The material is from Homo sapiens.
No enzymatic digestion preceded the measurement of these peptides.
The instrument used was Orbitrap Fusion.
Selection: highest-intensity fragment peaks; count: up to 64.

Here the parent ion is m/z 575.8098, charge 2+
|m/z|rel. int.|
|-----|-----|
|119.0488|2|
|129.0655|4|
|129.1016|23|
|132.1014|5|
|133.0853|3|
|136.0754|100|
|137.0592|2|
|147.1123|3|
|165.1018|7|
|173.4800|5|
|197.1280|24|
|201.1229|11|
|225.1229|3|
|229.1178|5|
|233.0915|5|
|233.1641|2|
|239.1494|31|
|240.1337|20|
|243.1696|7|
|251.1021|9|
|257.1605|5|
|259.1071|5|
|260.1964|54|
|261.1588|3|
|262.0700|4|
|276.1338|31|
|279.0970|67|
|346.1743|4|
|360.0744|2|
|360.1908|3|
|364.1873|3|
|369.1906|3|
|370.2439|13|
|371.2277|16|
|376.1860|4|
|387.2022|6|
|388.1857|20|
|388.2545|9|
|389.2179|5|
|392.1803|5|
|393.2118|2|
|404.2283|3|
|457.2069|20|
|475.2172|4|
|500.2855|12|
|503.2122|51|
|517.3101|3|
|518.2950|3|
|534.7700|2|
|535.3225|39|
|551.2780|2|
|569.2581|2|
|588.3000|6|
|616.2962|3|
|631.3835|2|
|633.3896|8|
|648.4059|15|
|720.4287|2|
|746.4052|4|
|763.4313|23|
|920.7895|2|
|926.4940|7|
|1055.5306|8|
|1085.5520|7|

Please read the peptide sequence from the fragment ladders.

Since the precursor at m/z 575.8098 has charge 2+, its neutral mass is 1149.605 Da.

With water plus a proton (19.018) as the starting point, the y ladder from the C-terminus reads:
y1 132.1014: +113.0836 = L/I
y2 260.1964: +128.0950 = K
y3 388.2545: +128.0581 = Q
y4 535.3225: +147.0680 = F
y5 648.4059: +113.0834 = L/I
y6 763.4313: +115.0254 = D
y7 926.4940: +163.0627 = Y
Whole peptide (MH+) minus the last y ion: 224.12 = a gap (residues unknown)

b series | from N-terminus | start H+ (1.007):
b ion 225.1229: +224.1156 = a gap (residues unknown)
b ion 388.1857: +163.0628 = Y
b ion 503.2122: +115.0265 = D
b ion 616.2962: +113.0840 = L/I

That gives <224.1156>YDLFQKL; these steps do not settle the rest. Any L could be I.

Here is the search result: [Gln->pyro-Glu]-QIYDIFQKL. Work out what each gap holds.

224.1156: [Gln->pyro-Glu]-QI, 224.116 by calculation
The whole peptide comes to 1149.607 Da, against 1149.605 measured.

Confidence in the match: very high, 99%
Peak identities:
132.10	y1
260.20	y2
388.25	y3
535.32	y4
648.41	y5
763.43	y6
926.49	y7
225.12	b2
388.19	b3
503.21	b4
616.30	b5
243.17	y2-NH3
370.24	y3-H2O
371.23	y3-NH3
517.31	y4-H2O
518.30	y4-NH3
631.38	y5-NH3
746.41	y6-NH3
197.13	a2
360.19	a3
475.22	a4
588.30	a5
201.12	int. DI-CO
229.12	int. DI
233.16	int. IF-CO
251.10	int. YD-CO
257.16	int. QK
261.16	int. IF
276.13	int. FQ
279.10	int. YD
376.19	int. DIF
389.22	int. IFQ
392.18	int. IYD
404.23	int. FQK
136.08	immonium Y